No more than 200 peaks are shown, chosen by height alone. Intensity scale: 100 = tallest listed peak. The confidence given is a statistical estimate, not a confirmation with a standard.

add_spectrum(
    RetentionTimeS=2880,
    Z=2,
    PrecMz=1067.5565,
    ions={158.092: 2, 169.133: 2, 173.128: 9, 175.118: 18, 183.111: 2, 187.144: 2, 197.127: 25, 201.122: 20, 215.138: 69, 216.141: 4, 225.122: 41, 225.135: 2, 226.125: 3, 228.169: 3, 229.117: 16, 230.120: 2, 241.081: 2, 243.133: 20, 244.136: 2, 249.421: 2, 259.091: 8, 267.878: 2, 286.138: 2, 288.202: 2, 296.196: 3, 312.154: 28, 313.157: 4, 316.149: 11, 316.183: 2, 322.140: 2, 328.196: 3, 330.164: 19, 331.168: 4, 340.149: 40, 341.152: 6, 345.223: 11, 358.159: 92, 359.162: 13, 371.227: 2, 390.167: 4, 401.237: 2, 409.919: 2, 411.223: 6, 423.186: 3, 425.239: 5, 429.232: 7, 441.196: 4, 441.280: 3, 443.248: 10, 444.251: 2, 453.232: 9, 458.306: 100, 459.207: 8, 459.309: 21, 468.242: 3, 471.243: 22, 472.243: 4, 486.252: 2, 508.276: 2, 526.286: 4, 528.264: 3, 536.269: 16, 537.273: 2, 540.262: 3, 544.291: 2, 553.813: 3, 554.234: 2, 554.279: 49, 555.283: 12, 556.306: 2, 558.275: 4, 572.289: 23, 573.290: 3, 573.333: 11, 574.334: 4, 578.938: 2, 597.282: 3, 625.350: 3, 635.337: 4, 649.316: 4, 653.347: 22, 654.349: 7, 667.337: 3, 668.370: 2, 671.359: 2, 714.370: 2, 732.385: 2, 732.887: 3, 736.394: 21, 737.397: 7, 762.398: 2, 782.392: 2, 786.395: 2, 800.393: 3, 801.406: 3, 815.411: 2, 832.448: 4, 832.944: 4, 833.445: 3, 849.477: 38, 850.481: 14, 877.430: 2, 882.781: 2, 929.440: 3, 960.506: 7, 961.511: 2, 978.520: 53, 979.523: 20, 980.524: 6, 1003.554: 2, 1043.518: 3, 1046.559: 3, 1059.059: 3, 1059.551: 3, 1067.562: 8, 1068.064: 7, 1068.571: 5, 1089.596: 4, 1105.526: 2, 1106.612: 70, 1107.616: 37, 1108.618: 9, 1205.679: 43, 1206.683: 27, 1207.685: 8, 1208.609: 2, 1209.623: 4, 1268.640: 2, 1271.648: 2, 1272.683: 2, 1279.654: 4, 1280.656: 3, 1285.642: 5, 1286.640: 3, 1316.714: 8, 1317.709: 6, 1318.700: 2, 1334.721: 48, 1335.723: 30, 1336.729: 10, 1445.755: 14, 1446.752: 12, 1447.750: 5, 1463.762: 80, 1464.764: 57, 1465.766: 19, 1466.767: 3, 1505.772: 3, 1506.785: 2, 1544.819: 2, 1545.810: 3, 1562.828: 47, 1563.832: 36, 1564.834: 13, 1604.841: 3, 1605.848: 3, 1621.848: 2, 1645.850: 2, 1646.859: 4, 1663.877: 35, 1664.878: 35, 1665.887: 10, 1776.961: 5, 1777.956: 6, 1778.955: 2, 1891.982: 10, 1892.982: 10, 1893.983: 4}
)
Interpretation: [Acetyl]-SIDLTVEEVKELYDLGIR 0.90
Modified residues: acetylation on the N-terminus; Formula: C95H156N22O33; Theoretical neutral mass: 2133.1205 Da; Precursor error: -10.3 ppm; Share of listed intensity explained: 88%; Bond coverage: 16 of 17; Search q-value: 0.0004; From protein: Delta-aminolevulinic acid dehydratase (Fjoh_0957, A5FLC6); Protein positions: 56-73; Protein's organism: Flavobacterium johnsoniae; Residues the ladder does not order: S1-I2
Peak labels:
mz,ion
458.306,y4
358.159,b3
1463.762,y12
1106.612,y9
215.138,a2
1464.764,y12 isotope
978.520,y8
554.279,b5-H2O
1334.721,y11
1562.828,y13
1205.679,y10
225.122,b2-H2O
340.149,b3-H2O
849.477,y7
1107.616,y9 isotope
1563.832,y13 isotope
1663.877,y14
1664.878,y14 isotope
1335.723,y11 isotope
1206.683,y10 isotope
572.289,b5
471.243,b4
653.347,b6-H2O
736.394,y6
459.309,y4 isotope
979.523,y8 isotope
243.133,b2
201.122,TV internal
330.164,a3
1465.766,y12 2nd isotope
175.118,y1
229.117,ID internal
1445.755,y12-H2O
850.481,y7 isotope
359.162,b3 isotope
1564.834,y13 2nd isotope
555.283,b5-H2O isotope
1446.752,y12-H2O isotope
573.333,y5
345.223,y3
1892.982,y16 isotope
1891.982,y16
1336.729,y11 2nd isotope
443.248,a4
1665.887,y14 2nd isotope
1108.618,y9 2nd isotope
173.128,TV-CO internal
453.232,b4-H2O
1067.562,p++
459.207,TVEE internal
1316.714,y11-H2O
1207.685,y10 2nd isotope
259.091,EE internal
960.506,y8-H2O
654.349,b6-H2O isotope
429.232,DLTV internal
1068.064,p++ isotope
737.397,y6 isotope
1317.709,y11-H2O isotope
341.152,b3-H2O isotope
980.524,y8 2nd isotope
1777.956,y15 isotope
1285.642,b11
1447.750,y12-H2O 2nd isotope
1776.961,y15
1068.571,p++ 2nd isotope
1893.983,y16 2nd isotope
832.944,y14++ isotope
472.243,b4 isotope
832.448,y14++
1089.596,y9-NH3
216.141,a2 isotope
331.168,a3 isotope
1646.859,y14-NH3
574.334,y5 isotope
573.290,b5 isotope
441.280,y4-NH3
833.445,y14++ 2nd isotope
328.196,y3-NH3
929.440,b8
1466.767,y12 3rd isotope
228.169,VK internal
553.813,y9++
1286.640,b11 isotope
226.125,b2-H2O isotope
1545.810,y13-NH3
732.887,y12++ isotope
800.393,b7
961.511,y8-H2O isotope
556.306,y5-NH3
544.291,a5
230.120,ID internal isotope
1544.819,y13-H2O
371.227,KEL internal
183.111,TV-H2O internal
782.392,b7-H2O
158.092,y1-NH3
671.359,b6
286.138,DLG internal
241.081,EE-H2O internal
1778.955,y15 2nd isotope
732.385,y12++
288.202,y2
244.136,b2 isotope
444.251,a4 isotope
486.252,EEVK internal

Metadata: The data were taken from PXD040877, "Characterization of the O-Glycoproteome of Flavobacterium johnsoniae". The sample was obtained from Flavobacterium johnsoniae UW101. Conditions of this sample: strain: UW101; material: soluble fraction; extract: SDS-PAGE gel bands, trypsin digest. Proteins were subjected to digestion with trypsin. Instrument used: Orbitrap Fusion Lumos.